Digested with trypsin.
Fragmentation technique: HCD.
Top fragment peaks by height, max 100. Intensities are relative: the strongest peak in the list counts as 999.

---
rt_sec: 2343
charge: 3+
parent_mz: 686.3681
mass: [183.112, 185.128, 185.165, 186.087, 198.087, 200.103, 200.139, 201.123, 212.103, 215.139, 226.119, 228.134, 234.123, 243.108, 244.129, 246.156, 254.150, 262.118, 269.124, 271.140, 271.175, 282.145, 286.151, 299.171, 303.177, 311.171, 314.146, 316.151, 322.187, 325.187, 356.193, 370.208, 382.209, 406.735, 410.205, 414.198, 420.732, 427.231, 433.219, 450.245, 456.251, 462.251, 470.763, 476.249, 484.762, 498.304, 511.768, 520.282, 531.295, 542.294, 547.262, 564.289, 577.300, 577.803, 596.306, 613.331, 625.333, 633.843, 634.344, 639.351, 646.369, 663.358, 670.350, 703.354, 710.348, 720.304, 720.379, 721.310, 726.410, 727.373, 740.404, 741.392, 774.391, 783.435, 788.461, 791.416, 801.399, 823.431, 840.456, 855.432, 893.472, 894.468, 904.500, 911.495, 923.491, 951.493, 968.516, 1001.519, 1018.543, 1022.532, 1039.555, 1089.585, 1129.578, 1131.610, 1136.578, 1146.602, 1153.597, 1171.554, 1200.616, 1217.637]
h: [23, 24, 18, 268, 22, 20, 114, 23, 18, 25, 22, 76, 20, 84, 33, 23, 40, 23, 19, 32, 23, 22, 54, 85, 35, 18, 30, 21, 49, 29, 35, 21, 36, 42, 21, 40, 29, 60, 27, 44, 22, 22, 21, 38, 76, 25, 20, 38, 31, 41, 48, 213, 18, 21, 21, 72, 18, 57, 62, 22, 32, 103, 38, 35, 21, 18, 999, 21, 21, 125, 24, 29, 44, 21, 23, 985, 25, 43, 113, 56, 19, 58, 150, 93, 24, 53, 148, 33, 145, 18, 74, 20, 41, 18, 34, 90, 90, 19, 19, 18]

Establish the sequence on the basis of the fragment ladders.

The neutral mass is 2056.082 Da for the 3+ precursor at m/z 686.3681.

From the C-terminus, the y series, with water plus one proton (19.018) as its origin:
y2 303.177: +284.159 = perhaps Q + R (order unknown)
y3 450.245: +147.068 = F
y4 564.289: +114.044 = N
y5 663.358: +99.069 = V
y6 720.379: +57.021 = G
y7 791.416: +71.037 = A
y8 904.500: +113.084 = L/I
y9 1018.543: +114.043 = N
y10 1089.585: +71.042 = A
y11 1146.602: +57.017 = G
y12 1217.637: +71.035 = A
What remains between the final y ion and the whole peptide (MH+)? 839.45 = residues left unassigned

b ions: N-terminus first, starting mass one proton (1.007):
b2 186.087: +185.080 = perhaps A + N, or G + Q (order unknown)
b3 299.171: +113.084 = L/I
b4 414.198: +115.027 = D
b5 542.294: +128.096 = K
b6 613.331: +71.037 = A
b7 727.373: +114.042 = N
b8 840.456: +113.083 = L/I
b9 911.495: +71.039 = A
b10 968.516: +57.021 = G
b11 1039.555: +71.039 = A
b12 1153.597: +114.042 = N

Combined: [185.080]LDKANLAGANLAGVNF[284.159]. These steps give only the mass of each gap. I and L are not distinguished.

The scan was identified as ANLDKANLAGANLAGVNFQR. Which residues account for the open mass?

AN accounts for the 185.080 gap (calc. 185.080).
QR accounts for the 284.159 gap (calc. 284.160).
Calculated mass 2056.081 Da; observed 2056.082 Da.

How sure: confident, 99%
Marked peaks:
185.128	int(LA)
186.087	b2
200.103	int(AGA)
200.139	int(KA)
228.134	int(NL)
234.123	int(NF-CO)
243.108	int(GAN)
244.129	int(DK)
262.118	int(NF)
271.140	int(GVN)
271.175	a3
282.145	b3-NH3
286.151	y2-NH3
299.171	b3
303.177	y2
314.146	int(AGAN)
356.193	int(NLAG)
370.208	int(ANLA)
414.198	b4
420.732	b8++
433.219	y3-NH3
450.245	y3
456.251	b9++
476.249	b10-NH3++
484.762	b10++
511.768	b11-NH3++
520.282	b11++
542.294	b5
547.262	y4-NH3
564.289	y4
577.300	b12++
577.803	b12++ M+1
596.306	b6-NH3
613.331	b6
625.333	b13-NH3++
633.843	b13++
634.344	b13++ M+1
663.358	y5
703.354	y6-NH3
710.348	b7-NH3
720.379	y6
727.373	b7
774.391	y7-NH3
791.416	y7
823.431	b8-NH3
840.456	b8
894.468	b9-NH3
904.500	y8
911.495	b9
951.493	b10-NH3
968.516	b10
1001.519	y9-NH3
1018.543	y9
1022.532	b11-NH3
1039.555	b11
1089.585	y10
1129.578	y11-NH3
1136.578	b12-NH3
1146.602	y11
1153.597	b12
1200.616	y12-NH3
1217.637	y12